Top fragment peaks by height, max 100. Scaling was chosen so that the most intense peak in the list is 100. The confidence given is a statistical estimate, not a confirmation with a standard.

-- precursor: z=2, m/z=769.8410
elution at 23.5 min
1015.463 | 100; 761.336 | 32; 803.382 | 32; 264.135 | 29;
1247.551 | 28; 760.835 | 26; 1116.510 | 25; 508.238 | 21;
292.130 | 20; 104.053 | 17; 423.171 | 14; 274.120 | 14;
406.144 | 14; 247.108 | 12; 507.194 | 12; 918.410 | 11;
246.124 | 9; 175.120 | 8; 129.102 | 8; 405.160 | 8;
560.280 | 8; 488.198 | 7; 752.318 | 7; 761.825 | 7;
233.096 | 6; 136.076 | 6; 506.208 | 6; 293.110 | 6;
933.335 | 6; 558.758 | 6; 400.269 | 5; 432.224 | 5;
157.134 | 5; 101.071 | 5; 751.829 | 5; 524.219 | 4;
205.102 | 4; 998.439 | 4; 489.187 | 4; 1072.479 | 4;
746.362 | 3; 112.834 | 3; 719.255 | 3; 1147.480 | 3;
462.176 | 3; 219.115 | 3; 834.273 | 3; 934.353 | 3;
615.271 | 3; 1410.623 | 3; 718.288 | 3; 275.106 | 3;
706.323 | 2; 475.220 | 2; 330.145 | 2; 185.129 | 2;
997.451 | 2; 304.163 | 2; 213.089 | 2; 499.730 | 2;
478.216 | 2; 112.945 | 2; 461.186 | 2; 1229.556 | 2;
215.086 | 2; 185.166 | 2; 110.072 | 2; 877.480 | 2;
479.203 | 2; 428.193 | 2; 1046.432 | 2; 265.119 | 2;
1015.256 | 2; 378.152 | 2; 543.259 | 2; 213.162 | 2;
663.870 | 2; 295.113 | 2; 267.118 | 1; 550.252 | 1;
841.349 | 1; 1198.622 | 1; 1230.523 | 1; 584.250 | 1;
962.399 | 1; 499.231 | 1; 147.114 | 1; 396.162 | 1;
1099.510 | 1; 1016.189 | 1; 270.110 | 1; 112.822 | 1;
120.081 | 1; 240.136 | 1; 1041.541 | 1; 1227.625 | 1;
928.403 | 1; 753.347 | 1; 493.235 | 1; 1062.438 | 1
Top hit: QYMTPDGWQQER (very high)
Precursor error: +3.6 ppm; Backbone bonds with an ion: 11 of 11; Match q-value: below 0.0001; Protein match: glycogen phosphorylase (DVU_2349, Q729K1); Location: 160-171; Protein's organism: Nitratidesulfovibrio vulgaris; Precursor neutral mass: 1537.667 Da; Order taken from the database: none
Ion assignments:
a1: 101.071
immonium M: 104.053
immonium Y: 136.076
y1: 175.120
int. MT-CO: 205.102
int. PD: 213.089
int. MT-H2O: 215.086
int. MT: 233.096
a2: 264.135
int. YM-CO: 267.118
int. PDG: 270.110
b2-H2O: 274.120
b2-NH3: 275.106
b2: 292.130
int. YM: 295.113
y2: 304.163
int. YMT-H2O: 378.152
int. YMT: 396.162
b3-H2O: 405.160
b3-NH3: 406.144
b3: 423.171
y3: 432.224
y8-H2O++: 499.231
b4-H2O: 506.208
b4-NH3: 507.194
y8++: 508.238
b4: 524.219
y4-NH3: 543.259
y9++: 558.758
y4: 560.280
int. PDGWQ: 584.250
y10-H2O++: 615.271
b6-H2O: 718.288
y5: 746.362
parent-H2O++: 760.835
parent-H2O++ isotope: 761.336
y6: 803.382
y7: 918.410
y8-H2O: 997.451
y8-NH3: 998.439
y8: 1015.463
y9: 1116.510
y10-NH3: 1230.523
y10: 1247.551
y11: 1410.623

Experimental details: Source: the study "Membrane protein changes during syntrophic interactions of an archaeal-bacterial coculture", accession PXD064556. Organisms in this study: Nitratidesulfovibrio vulgaris str. Hildenborough and Methanococcus maripaludis S2. The sample: material: whole cells; medium: CCMA medium, anaerobic, 37 °C; time: stationary phase. The sample was digested using trypsin. Instrument: Orbitrap Exploris 480 (fragmentation by HCD).